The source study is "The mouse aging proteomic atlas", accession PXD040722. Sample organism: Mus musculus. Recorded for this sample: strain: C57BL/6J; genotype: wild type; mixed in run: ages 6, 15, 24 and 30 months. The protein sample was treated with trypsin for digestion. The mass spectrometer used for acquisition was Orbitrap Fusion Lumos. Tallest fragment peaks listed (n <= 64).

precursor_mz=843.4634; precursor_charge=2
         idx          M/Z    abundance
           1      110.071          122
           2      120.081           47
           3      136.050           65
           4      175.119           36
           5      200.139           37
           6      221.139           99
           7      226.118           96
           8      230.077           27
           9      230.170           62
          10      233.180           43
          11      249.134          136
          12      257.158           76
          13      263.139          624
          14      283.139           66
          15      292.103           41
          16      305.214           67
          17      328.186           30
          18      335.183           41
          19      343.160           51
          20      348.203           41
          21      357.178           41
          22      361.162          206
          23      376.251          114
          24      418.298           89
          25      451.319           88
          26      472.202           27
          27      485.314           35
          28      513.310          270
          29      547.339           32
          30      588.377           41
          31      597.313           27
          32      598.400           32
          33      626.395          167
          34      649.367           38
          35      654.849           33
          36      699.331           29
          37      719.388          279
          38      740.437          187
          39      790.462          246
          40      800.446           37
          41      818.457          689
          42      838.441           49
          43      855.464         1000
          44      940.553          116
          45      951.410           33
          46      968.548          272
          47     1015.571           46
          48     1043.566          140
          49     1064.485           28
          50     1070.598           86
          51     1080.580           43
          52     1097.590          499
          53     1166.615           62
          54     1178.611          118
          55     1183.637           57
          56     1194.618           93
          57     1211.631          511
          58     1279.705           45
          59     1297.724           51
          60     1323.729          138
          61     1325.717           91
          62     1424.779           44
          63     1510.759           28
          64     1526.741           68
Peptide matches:
* (+304.21)-AHLNDLENIVPF	99%
Mods: a TMTpro tag on the N-terminus
Theoretical neutral mass: 1684.9109 Da
Share of listed intensity explained: 53%
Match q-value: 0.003
From protein: Microsomal glutathione S-transferase 1 (Mgst1, Q91VS7)
Residues: 75-86
Species: Mus musculus
Annotation: y2 263.139; b1 376.251; b2 513.310; b3 626.395; b4 740.437; b5 855.464; b6 968.548; b7 1097.590; b8 1211.631; b5-17 838.441; b8-18^2+ 597.313; a2 485.314; a3 598.400; a6 940.553; a8 1183.637; internal-ND 230.077; internal-LND 343.160; internal-LEN 357.178; internal-NDLE 472.202; imm H 110.071; imm F 120.081; cleaved tag 305.214